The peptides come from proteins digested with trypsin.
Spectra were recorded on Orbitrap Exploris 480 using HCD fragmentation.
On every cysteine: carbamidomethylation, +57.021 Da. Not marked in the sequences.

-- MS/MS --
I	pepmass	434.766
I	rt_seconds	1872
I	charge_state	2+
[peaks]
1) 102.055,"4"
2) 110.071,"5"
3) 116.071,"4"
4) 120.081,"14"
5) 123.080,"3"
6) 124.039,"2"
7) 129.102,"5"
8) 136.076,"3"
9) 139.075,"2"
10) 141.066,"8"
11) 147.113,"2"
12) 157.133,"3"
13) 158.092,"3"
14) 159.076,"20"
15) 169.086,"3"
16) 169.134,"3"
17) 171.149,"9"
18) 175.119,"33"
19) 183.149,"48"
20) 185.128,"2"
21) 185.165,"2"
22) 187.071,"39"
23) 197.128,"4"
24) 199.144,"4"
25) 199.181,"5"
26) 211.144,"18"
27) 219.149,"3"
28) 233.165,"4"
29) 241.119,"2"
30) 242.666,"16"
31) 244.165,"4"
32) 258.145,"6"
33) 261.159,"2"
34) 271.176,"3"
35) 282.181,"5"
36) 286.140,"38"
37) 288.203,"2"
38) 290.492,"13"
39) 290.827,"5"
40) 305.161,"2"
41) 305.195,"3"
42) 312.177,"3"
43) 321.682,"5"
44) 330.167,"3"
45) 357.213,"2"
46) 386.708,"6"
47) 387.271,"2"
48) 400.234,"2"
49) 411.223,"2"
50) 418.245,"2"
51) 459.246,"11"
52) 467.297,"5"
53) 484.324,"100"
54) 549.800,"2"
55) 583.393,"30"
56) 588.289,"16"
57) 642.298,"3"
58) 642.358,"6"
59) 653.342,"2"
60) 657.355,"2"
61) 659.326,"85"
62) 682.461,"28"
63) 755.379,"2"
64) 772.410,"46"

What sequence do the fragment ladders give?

The precursor appears at m/z 434.766 with charge 2+; its neutral mass is 867.517 Da.

y ions, from the C-terminus, starting at water plus a proton (19.018):
y1 175.119: +156.101 = R
y2 288.203: +113.084 = L/I
y3 387.271: +99.068 = V
y4 484.324: +97.053 = P
y5 583.393: +99.069 = V
y6 682.461: +99.068 = V
Gap between the last y ion and the whole peptide (MH+): 186.06 = possibly W, or A + D, or E + G (order not shown)

b series (read from the N-terminus; start 1.007, a proton):
b? 187.071: +186.064 = possibly W, or A + D, or E + G (order not shown)
b? 286.140: +99.069 = V

Together the steps give [186.064]VVPVLR, with each open stretch written as its mass. L = Leu or Ile.

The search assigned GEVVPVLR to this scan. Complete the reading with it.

186.064 Da is GE, whose residues add up to 186.064.
The whole peptide comes to 867.518 Da, against 867.517 measured.

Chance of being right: 0.99
Peak assignments: imm. E at 102.06 | y1-NH3 at 158.09 | a2 at 159.08 | internal VP-CO at 169.13 | internal VV-CO at 171.15 | y1 at 175.12 | b2 at 187.07 | internal VP at 197.13 | internal VV at 199.14 | y4^2 at 242.67 | a3 at 258.15 | y2-NH3 at 271.18 | b3 at 286.14 | y2 at 288.20 | y3 at 387.27 | y4-NH3 at 467.30 | y4 at 484.32 | y5 at 583.39 | y6 at 682.46